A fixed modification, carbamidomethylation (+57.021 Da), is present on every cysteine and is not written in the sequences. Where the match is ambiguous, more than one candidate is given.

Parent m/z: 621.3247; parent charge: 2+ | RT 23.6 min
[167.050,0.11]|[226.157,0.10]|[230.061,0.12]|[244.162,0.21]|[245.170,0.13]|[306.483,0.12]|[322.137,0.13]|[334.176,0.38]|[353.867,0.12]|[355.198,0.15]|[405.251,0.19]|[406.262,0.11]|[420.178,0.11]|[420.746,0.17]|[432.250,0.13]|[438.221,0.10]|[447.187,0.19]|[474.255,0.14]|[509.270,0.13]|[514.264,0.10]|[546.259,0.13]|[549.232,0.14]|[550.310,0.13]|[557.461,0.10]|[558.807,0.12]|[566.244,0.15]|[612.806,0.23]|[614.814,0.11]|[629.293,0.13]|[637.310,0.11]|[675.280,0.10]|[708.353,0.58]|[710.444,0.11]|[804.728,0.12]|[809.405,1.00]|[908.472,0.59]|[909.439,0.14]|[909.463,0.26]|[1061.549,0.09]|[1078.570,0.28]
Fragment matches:
* 244.162 = y2
* 474.255 = y4
* 708.353 = y6
* 809.405 = y7
* 908.472 = y8
* 1078.570 = y10
* 334.176 = b3
* 226.157 = y2-H2O
* 355.198 = y3-H2O
* 1061.549 = y10-NH3
* 612.806 = precursor-NH3(2+)
Likeliest peptide: YGLVTYATEPK (near certain)
Modified residues: none
Calculated mass: 1240.6340 Da
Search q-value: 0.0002

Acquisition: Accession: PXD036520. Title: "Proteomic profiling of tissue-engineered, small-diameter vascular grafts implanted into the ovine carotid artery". Source species: Ovis aries. Enzyme: trypsin. MS/MS acquired on timsTOF Pro.